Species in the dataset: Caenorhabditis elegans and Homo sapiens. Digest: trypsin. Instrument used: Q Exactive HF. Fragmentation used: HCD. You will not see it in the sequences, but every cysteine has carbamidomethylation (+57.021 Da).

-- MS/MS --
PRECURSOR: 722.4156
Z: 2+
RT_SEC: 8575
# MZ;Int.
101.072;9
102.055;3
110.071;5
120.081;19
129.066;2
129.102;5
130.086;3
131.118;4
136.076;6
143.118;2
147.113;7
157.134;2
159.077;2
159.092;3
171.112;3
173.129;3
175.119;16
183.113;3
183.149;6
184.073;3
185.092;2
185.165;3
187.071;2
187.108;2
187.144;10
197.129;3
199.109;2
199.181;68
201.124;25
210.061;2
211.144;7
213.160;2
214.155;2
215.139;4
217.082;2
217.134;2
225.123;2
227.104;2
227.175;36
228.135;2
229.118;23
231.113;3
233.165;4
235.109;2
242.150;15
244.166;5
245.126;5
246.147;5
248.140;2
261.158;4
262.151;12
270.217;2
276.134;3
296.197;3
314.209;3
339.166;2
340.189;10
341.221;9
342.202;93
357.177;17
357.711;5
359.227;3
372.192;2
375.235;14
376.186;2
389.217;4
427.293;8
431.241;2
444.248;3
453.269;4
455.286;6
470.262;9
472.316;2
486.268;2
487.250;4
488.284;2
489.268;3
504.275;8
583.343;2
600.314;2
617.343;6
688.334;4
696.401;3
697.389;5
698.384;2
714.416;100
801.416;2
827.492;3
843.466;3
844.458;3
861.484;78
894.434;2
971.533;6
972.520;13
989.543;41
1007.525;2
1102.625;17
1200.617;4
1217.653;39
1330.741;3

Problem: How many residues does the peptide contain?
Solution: Length: 12 residues.

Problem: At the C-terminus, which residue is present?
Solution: The residue is arginine (R).

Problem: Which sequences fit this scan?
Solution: LLDLQFPIEISR
Est. probability: 99%

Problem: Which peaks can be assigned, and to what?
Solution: y6+ 714.416; b3+ 342.202; y7+ 861.484; a2+ 199.181; y8+ 989.543; y10+ 1217.653; b2+ 227.175; IS internal 201.124; LD internal 229.118; imm F 120.081; DLQ internal 357.177; y9+ 1102.625; y1+ 175.119; LQ internal 242.150; y3+ 375.235; y8-NH3+ 972.520; y2+ 262.151; PIE internal 340.189; LDLQ internal 470.262; imm Q 101.072; a4+ 427.293; y4+ 504.275; PI internal 211.144; PI-CO internal 183.149; b4+ 455.286; y8-H2O+ 971.533; y6-NH3+ 697.389; y6++ 357.711; y2-NH3+ 245.126; y4-NH3+ 487.250; y10-NH3+ 1200.617; PIEI internal 453.269; LQF internal 389.217; y7-H2O+ 843.466; QF internal 276.134; IS-CO internal 173.129; y7-NH3+ 844.458; y6-H2O+ 696.401; imm E 102.055; IS-H2O internal 183.113; a3+ 314.209; y11+ 1330.741; QF-CO internal 248.140; LQ-CO internal 214.155; b5+ 583.343; y4-H2O+ 486.268; y7++ 431.241

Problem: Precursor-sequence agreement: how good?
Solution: Theoretical m/z 722.4139; mass error +2.3 ppm.

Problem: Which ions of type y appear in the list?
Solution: y1, y2, y3, y4, y6, y7, y8, y9, y10 and y11.

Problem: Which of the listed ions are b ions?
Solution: b2, b3, b4 and b5.

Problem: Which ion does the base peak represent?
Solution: m/z 714.416 corresponds to y6+, i.e. the last 6 residues (PIEISR), charge 1+.